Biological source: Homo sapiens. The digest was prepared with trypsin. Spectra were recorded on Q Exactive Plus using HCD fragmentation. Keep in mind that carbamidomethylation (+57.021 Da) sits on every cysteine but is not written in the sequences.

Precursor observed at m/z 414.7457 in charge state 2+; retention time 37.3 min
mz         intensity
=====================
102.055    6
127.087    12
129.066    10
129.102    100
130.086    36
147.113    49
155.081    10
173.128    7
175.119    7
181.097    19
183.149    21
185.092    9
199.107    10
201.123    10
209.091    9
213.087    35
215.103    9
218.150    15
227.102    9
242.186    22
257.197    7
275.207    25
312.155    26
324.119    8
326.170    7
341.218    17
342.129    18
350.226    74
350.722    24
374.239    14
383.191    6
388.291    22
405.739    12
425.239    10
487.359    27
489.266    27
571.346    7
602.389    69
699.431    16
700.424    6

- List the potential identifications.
  [+27.9949]-TPDVLKK, 85%

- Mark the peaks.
  147.11 -> y1, 275.21 -> y2, 388.29 -> y3, 487.36 -> y4, 602.39 -> y5, 350.23 -> y6(2+), 227.10 -> b2, 342.13 -> b3, 129.10 -> y1-H2O, 130.09 -> y1-NH3, 257.20 -> y2-H2O, 341.22 -> y6-H2O(2+), 209.09 -> b2-H2O, 324.12 -> b3-H2O, 102.06 -> a1, 199.11 -> a2, 405.74 -> precursor-H2O(2+), 185.09 -> int. PD-CO, 213.09 -> int. PD, 215.10 -> int. DV, 242.19 -> int. LK, 312.16 -> int. PDV, 425.24 -> int. PDVL

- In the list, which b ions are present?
  b2 and b3.

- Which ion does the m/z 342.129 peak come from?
  The peak at m/z 342.129 is b3: the first 3 residues (TPD), charge 1+.